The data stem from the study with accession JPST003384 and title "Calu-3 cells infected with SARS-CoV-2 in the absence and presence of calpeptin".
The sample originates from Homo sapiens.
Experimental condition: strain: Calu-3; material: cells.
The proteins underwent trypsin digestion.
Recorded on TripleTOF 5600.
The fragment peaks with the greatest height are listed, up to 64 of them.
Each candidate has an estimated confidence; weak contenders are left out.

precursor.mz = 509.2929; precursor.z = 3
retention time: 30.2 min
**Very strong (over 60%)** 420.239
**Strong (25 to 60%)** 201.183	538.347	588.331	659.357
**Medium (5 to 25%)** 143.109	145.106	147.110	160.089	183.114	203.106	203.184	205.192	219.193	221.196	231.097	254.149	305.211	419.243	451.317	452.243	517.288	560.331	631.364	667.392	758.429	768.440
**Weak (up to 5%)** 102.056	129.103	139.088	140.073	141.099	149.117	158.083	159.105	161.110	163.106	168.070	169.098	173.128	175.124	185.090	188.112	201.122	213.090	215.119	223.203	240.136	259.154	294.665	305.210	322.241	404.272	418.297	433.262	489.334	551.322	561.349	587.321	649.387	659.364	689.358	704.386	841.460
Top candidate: [iTRAQ8plex]-DPAAVTESK[iTRAQ8plex]
Confidence in the match: 99%
Modified residues: an iTRAQ 8-plex tag on the N-terminus and an iTRAQ 8-plex tag on K9
Molecular formula: C52[13C]14H112N16[15N]2O22
Calculated monoisotopic mass: 1524.8609 Da
Matched intensity: 49%
Bond coverage: 8 of 8
Source protein: Signal peptide peptidase (HM13, Q8TCT9)
Organism: Homo sapiens
Observed mass: 1524.857 Da
Stretches of unproven order: none
Annotation: 102.056 imm(E); 169.098 int(PA); 173.128 int(VT-28); 183.114 int(VT-18); 201.122 int(VT); 231.097 int(TE); 305.211 intact tag; 420.239 b1; 451.317 y1; 517.288 b2; 538.347 y2; 560.331 a3; 588.331 b3; 649.387 y3-18; 659.364 b4; 667.392 y3; 758.429 b5; 768.440 y4; 841.460 b6-18